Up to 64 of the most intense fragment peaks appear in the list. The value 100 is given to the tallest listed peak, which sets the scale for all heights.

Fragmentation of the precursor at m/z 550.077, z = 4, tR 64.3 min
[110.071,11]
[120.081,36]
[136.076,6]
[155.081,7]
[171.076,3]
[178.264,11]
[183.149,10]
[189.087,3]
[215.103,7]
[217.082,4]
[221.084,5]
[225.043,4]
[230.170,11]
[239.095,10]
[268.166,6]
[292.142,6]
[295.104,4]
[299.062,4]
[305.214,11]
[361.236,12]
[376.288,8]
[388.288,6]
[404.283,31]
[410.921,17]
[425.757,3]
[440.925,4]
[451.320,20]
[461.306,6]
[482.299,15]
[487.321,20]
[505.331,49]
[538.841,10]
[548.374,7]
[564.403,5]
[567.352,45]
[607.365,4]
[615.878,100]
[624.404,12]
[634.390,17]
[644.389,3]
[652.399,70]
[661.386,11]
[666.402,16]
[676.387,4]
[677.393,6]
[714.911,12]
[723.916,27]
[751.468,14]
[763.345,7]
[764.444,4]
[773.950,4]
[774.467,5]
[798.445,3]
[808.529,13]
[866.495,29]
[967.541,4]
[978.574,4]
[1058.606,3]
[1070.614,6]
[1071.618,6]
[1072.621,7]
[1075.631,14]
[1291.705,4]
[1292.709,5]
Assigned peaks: y1 +K(+304.21) = 451.320; y3(2+) +NR = 361.236; y4(2+) +E = 425.757; y5(2+) +I = 482.299; y6(2+) +I = 538.841; y7(2+) +G = 567.352; y8(2+) +P = 615.878; y8(3+) = 410.921; y9(2+) +T = 666.402; y10(2+) +D = 723.916; b1 +(+304.21)-V = 404.283; b2 +T = 505.331; b3 +F = 652.399; b4 +V = 751.468; b5 +D = 866.495; b6 +T = 967.541; y8-17(2+) = 607.365; y10-18(2+) = 714.911; y11-18(2+) = 764.444; b2-18 = 487.321; b3-18 = 634.390; a1 = 376.288; a3 = 624.404; internal-PG = 155.081; internal-DT-28 = 189.087; internal-VD = 215.103; internal-DT = 217.082; internal-PGI = 268.166; immonium F = 120.081; cleaved tag = 305.214
Ranking:
* (+304.21)-VTFVDTPGIIENRK(+304.21), very strong
Molecular formula: C87[13C]14H167N21[15N]4O28; Matched intensity: 74%; Cleavages seen: 12 of 13; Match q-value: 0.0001; From protein: Sarcalumenin (Srl, Q7TQ48); Organism: Mus musculus; Order taken from the database: N12-R13

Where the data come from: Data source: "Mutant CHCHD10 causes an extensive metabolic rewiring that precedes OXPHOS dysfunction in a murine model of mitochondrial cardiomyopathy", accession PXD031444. This sample is of Mus musculus origin. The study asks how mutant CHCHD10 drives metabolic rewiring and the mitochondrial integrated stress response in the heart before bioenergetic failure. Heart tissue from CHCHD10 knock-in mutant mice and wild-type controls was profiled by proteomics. Sample conditions: material: heart. The peptides result from digestion with trypsin. Mass spectrometer Orbitrap Fusion Lumos, fragmentation HCD.